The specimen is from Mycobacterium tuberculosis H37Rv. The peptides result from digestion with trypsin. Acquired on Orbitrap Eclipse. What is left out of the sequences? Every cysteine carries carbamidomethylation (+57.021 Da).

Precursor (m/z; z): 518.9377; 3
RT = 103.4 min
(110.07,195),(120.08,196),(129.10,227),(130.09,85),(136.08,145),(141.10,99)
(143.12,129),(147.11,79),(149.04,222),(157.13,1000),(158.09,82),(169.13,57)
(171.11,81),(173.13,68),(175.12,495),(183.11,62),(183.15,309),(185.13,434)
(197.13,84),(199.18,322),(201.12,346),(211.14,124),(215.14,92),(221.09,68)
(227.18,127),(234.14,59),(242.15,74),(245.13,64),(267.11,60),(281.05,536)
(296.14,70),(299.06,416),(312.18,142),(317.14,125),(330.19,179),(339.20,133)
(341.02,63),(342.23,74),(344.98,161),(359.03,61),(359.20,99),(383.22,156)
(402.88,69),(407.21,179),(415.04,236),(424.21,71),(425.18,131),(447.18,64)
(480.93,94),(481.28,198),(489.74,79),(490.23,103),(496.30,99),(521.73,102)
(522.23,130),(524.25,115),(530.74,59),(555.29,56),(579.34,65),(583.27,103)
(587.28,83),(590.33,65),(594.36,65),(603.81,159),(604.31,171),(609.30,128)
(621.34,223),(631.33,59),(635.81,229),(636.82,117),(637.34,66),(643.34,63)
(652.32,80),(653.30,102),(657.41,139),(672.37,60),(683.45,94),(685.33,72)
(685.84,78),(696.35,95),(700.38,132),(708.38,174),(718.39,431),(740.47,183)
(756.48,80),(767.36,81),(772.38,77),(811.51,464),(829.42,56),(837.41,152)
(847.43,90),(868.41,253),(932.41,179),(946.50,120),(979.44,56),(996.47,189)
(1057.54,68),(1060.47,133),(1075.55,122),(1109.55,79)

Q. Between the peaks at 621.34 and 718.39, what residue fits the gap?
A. Measured gap 97.05 versus residue mass 97.05: a match to proline (P).

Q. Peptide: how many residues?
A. 14 residues in total.

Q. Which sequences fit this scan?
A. ALTGHEVEPTLTMR
Match probability: 99%

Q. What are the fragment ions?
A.
110.07 → imm(H)
157.13 → a2
158.09 → y1-NH3
175.12 → y1
185.13 → b2
296.14 → int. TGH
407.21 → y3
425.18 → int. TGHE
604.31 → y5-NH3
609.30 → b6
621.34 → y5
685.84 → y12++
700.38 → y6-H2O
708.38 → b7
718.39 → y6
829.42 → y7-H2O
837.41 → b8
847.43 → y7
946.50 → y8
1057.54 → y9-H2O
1075.55 → y9
Probable second peptide in the scan: AIVPLQCEM(ox)LAHR, charge 3, m/z 518.60; its peaks: y2 312.18, y3 383.22, y4 496.30, y5 643.34, y6 772.38, y7 932.41, y8 1060.47